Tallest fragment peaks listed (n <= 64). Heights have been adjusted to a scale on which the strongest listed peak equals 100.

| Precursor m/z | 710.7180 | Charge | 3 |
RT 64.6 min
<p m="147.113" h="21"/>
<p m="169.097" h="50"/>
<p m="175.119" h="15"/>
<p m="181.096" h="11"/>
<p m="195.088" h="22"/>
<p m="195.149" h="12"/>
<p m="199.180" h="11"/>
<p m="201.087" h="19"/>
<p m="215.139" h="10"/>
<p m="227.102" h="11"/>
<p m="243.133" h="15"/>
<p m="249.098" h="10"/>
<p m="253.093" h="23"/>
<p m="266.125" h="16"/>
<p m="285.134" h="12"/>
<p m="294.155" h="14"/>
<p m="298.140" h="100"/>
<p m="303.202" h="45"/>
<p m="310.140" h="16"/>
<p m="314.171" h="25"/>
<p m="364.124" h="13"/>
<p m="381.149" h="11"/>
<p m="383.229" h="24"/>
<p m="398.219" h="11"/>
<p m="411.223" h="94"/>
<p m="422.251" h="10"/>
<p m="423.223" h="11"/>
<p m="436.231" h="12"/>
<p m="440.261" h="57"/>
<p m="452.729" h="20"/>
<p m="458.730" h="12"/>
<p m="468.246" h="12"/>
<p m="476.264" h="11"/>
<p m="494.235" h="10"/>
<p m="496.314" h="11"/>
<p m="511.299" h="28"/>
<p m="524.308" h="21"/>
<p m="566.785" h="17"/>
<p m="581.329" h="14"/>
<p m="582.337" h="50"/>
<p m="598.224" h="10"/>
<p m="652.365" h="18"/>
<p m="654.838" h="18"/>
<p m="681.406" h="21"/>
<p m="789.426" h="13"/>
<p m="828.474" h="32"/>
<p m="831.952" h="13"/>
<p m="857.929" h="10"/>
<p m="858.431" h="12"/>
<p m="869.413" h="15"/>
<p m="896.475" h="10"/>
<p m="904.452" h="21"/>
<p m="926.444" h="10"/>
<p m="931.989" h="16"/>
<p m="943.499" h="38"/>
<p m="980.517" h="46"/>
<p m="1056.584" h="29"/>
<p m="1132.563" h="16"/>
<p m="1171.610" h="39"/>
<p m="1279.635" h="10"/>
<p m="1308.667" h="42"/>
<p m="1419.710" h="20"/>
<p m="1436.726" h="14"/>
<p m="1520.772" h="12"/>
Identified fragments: 147.113 y1 | 303.202 y3 | 440.261 y4 | 511.299 y5 | 582.337 y6 | 681.406 y7 | 828.474 y8 | 943.499 y9 | 1056.584 y10 | 1171.610 y11 | 1308.667 y12 | 654.838 y12^2 | 1436.726 y13 | 831.952 y15^2 | 896.475 y16^2 | 931.989 y17^2 | 980.517 y18^2 | 468.246 b4 | 581.329 b5 | 422.251 y4-18 | 1419.710 y13-17 | 169.097 int(PA) | 195.088 int(HG) | 201.087 int(AE) | 215.139 int(EL-28) | 243.133 int(EL) | 253.093 int(HD) | 266.125 int(QH) | 294.155 int(HGV) | 298.140 int(PAE) | 314.171 int(AEL) | 381.149 int(QHD) | 411.223 int(PAEL) | 494.235 int(IQHD) | 524.308 int(PAELI) | 652.365 int(PAELIQ)
Ranking:
  [Carbamidomethyl]-IPAELIQHDIDFVAAHGVK (medium)
Neutral mass: 2129.132 Da

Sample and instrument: Organism(s): Escherichia coli. The protein sample was treated with trypsin for digestion. The measurements used Q Exactive as the mass spectrometer and HCD for fragmentation.